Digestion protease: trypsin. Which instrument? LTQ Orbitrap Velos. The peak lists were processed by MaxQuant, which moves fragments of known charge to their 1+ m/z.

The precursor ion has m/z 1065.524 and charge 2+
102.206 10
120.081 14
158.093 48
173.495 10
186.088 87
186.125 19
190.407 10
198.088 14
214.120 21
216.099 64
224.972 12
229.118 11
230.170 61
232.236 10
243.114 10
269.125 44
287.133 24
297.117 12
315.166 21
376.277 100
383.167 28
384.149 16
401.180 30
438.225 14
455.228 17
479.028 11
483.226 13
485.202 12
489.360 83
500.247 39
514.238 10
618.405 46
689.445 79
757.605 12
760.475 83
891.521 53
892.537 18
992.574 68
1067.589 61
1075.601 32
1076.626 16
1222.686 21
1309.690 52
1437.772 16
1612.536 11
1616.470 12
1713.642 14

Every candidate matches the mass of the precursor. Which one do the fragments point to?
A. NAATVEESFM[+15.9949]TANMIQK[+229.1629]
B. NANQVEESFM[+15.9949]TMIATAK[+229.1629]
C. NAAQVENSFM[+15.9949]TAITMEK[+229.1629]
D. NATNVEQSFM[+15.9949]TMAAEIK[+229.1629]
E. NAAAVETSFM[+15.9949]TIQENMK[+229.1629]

Answer: D

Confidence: 99%
Interpreted peaks: 376.277 = y(1), 186.088 = b(2), 489.360 = y(2), 760.475 = y(5), 689.445 = y(4), 992.574 = y(7), 216.099 = internal TN, 230.170 = cleaved tag, 891.521 = y(6), 158.093 = a(2), 618.405 = y(3), 269.125 = b(3)-H2O, 500.247 = b(5), 1075.601 = y(8)-CH4SO, 401.180 = b(4), 383.167 = b(4)-H2O, 287.133 = b(3), 315.166 = internal TNV, 214.120 = internal NV, 186.125 = internal NV-CO, 1437.772 = y(11)-CH4SO, 384.149 = b(4)-NH3, 120.081 = imm F, 198.088 = internal TN-H2O, 483.226 = b(5)-NH3, 229.118 = internal VE